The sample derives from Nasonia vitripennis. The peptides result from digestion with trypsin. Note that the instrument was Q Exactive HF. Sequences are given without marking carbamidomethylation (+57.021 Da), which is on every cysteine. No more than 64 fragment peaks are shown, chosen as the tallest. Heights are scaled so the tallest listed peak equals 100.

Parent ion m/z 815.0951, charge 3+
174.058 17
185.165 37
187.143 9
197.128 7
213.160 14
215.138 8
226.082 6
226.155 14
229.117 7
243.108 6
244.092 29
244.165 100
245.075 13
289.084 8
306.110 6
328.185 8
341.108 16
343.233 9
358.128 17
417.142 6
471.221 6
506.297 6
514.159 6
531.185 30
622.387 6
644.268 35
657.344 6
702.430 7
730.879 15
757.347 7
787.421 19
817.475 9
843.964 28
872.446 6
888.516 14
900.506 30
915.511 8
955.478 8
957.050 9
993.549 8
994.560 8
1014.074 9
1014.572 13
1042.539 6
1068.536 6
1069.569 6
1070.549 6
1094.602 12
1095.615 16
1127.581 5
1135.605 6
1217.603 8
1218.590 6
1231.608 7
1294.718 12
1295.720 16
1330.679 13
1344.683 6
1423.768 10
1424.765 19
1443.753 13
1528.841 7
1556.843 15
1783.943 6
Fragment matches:
244.165  y2 +PK
343.233  y3 +V
506.297  y4 +Y
1042.539  y9
657.344  y11^2 +DR
730.879  y12^2 +F
787.421  y13^2 +L
843.964  y14^2 +L
900.506  y15^2 +L
957.050  y16^2 +L
1014.074  y17^2 +N
1135.605  y19^2 +DQ
174.058  b1 +(ac)-M
289.084  b2 +D
417.142  b3 +Q
531.185  b4 +N
644.268  b5 +L
757.347  b6 +L
226.155  y2-18
1069.569  y18-17^2
514.159  b4-17
197.128  PV internal
243.108  QN internal
244.092  DQ internal
471.221  DQNL internal
1014.572  y17^2 M+1
What it could be: {"(ac)-MDQNLLLLFDRPNEPVYVPK": "firm, 99%"}
PTMs: acetylation on the N-terminus
Chemical formula: C112H175N27O32S
Theoretical neutral mass: 2442.2617 Da
Mass error: +0.7 ppm
Intensity explained: 52%
From protein: Tyrosinase copper-binding domain-containing protein (100116823, A0A7M6UVN2)
Location: 1-20
Species: Nasonia vitripennis
Neutral mass: 2442.263 Da
Stretches of unproven order: D10-R11, P12-V16, P19-K20